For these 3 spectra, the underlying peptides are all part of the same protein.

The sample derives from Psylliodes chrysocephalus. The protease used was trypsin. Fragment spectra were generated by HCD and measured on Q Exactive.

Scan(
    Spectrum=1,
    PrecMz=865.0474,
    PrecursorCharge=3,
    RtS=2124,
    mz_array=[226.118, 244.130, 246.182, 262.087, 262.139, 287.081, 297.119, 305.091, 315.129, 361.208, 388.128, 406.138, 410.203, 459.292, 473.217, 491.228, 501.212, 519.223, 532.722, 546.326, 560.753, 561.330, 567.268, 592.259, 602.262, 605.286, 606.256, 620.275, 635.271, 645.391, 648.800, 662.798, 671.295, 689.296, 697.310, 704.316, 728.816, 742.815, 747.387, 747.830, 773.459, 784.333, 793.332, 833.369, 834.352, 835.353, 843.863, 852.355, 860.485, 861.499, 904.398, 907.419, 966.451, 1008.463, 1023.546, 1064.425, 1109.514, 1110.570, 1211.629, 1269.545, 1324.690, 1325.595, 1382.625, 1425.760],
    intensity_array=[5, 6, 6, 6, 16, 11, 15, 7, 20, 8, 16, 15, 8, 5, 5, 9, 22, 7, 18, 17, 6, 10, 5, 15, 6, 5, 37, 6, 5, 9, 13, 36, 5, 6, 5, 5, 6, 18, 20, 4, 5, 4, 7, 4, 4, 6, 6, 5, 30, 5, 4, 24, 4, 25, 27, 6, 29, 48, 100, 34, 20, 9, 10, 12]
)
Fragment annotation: b2-H2O = 226.118 | b2 = 244.130 | y2 = 262.139 | y3 = 361.208 | b8++ = 532.722 | y5 = 561.330 | b4 = 567.268 | b9++ = 606.256 | y11++ = 635.271 | b10++ = 662.798 | b5 = 704.316 | b11++ = 742.815 | y7 = 747.387 | b12-H2O++ = 784.333 | b12++ = 793.332 | b6 = 833.369 | b13-NH3++ = 835.353 | b13++ = 843.863 | b7 = 904.398 | y8 = 907.419 | y9 = 1008.463 | b8 = 1064.425 | y10 = 1109.514 | y11 = 1269.545 | y12 = 1382.625
Leading candidate: DKHWHEAC(cam)FLC(cam)TTC(cam)GESLVDK (confident, 99%)

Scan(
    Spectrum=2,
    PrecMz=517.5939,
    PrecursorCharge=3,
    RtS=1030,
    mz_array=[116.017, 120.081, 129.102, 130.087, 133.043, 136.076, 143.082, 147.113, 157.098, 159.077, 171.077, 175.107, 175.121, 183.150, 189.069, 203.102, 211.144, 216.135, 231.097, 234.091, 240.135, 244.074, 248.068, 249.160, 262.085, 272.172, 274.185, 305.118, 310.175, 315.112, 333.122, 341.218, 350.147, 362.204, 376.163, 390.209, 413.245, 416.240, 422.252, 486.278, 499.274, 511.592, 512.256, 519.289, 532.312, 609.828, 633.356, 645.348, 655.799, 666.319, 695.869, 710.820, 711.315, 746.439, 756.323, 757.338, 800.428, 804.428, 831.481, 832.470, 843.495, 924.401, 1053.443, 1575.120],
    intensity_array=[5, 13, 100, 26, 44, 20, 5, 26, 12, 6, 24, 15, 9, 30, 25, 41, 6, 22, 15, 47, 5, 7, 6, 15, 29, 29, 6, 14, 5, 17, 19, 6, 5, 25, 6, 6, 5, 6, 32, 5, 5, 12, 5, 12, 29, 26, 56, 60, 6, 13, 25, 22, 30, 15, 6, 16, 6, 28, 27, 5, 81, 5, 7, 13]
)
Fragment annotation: y1-H2O = 129.102 | y1-NH3 = 130.087 | a1 = 133.043 | y1 = 147.113 | int TG = 159.077 | int PI-CO = 183.150 | int PI = 211.144 | int SK = 216.135 | a2 = 234.091 | b2-H2O = 244.074 | int C(cam)S = 248.068 | b2 = 262.085 | b3-H2O = 315.112 | b3 = 333.122 | y4 = 362.204 | int C(cam)SK = 376.163 | y9-H2O++ = 413.245 | y9++ = 422.252 | p-H2O+++ = 511.592 | y6 = 532.312 | y12++ = 609.828 | y7 = 633.356 | y13++ = 645.348 | y14++ = 695.869 | y8 = 746.439 | y9 = 843.495
Leading candidate: C(cam)TAC(cam)SKPITGIGGTK (confident, 99%)
Looks chimeric with: IQEKEEEFENTR, charge 3, m/z 517.91; its peaks: y3 = 390.209 | y5 = 666.319 | y7 = 924.401 | y8 = 1053.443

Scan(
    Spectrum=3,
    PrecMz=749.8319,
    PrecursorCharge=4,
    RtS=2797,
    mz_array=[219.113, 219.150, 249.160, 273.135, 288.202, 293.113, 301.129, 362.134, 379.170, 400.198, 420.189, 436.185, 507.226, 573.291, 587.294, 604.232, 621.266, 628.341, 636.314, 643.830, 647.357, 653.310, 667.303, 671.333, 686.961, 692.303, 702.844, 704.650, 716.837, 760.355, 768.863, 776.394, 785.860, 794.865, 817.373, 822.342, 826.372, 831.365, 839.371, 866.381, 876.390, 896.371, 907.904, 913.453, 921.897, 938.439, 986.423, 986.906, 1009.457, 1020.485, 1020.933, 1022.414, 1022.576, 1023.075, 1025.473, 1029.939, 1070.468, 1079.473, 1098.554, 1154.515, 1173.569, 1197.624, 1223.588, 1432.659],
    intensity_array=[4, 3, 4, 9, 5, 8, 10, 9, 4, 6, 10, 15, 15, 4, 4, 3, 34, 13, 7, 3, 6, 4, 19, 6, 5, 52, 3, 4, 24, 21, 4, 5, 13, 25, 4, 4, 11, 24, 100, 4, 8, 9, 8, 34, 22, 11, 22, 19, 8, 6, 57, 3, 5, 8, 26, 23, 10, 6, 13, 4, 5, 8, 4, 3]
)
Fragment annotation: int FA = 219.113 | int YE = 293.113 | y7++ = 420.189 | y3 = 436.185 | y4 = 507.226 | b9++ = 587.294 | y5 = 621.266 | b5 = 647.357 | b10++ = 667.303 | b16+++ = 686.961 | y6 = 692.303 | b11++ = 716.837 | b12++ = 760.355 | b6 = 776.394 | b13-H2O++ = 831.365 | y7 = 839.371 | b7 = 913.453 | b14++ = 921.897 | y8 = 938.439 | b15++ = 986.423 | b16-H2O++ = 1020.933 | y9 = 1025.473 | b16++ = 1029.939 | b17-H2O++ = 1070.468 | b17++ = 1079.473 | y10 = 1154.515 | b9 = 1173.569 | b11 = 1432.659
Leading candidate: YVLRDEHPYC(cam)VSC(cam)YESVFANAC(cam)EK (confident, 99%)

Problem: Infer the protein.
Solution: Four and a half LIM domains protein 2 (PSYICH_LOCUS9701, A0A9P0GF47).

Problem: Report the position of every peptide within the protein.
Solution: YVLRDEHPYCVSCYESVFANACEK (161-184), DKHWHEACFLCTTCGESLVDK (200-220), CTACSKPITGIGGTK (363-377).

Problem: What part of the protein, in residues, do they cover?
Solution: That is 60 of 423 residues, so 14%.